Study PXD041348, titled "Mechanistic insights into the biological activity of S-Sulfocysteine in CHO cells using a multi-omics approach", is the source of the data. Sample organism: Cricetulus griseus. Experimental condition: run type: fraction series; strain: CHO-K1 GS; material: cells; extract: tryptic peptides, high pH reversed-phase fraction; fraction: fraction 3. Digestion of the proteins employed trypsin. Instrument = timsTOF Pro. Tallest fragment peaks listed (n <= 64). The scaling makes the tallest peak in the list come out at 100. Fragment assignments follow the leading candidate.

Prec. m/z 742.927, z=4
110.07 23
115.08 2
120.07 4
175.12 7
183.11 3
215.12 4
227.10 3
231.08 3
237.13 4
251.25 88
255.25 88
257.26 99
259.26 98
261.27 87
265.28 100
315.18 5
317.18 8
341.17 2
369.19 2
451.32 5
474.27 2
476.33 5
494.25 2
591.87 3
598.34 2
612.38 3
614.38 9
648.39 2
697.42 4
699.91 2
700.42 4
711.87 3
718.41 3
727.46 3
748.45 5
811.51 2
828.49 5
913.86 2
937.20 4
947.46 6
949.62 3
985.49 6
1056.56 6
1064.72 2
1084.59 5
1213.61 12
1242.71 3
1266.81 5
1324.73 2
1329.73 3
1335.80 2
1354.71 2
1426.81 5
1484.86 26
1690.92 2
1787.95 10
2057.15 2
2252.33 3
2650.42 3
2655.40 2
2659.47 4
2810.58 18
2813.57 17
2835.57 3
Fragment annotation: 175.12 (y1), 474.27 (y4), 648.39 (b3), 947.46 (y8), 1484.86 (prec(2+)), 1690.92 (y12), 1787.95 (y13), 2252.33 (b12)
Peptide candidates:
1) (tmtpro)-ETITK(tmtpro)PPK(tmtpro)VDMVNEEIGR 0.90
Modified residues: a TMTpro tag on the N-terminus, a TMTpro tag on K5 and a TMTpro tag on K8; Elemental formula: C112[13C]21H225N27[15N]6O39S; Calculated mass: 2967.6885 Da; Explained intensity: 7%; Backbone bonds with an ion: 7 of 17; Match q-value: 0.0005
Probably mixed in: (tmtpro)-VAHSNDGVEWTIYK(tmtpro) [z=3] - 451.32 (y1), 612.38 (b3), 614.38 (y2), 727.46 (y3), 1213.61 (b9), 1242.71 (y7)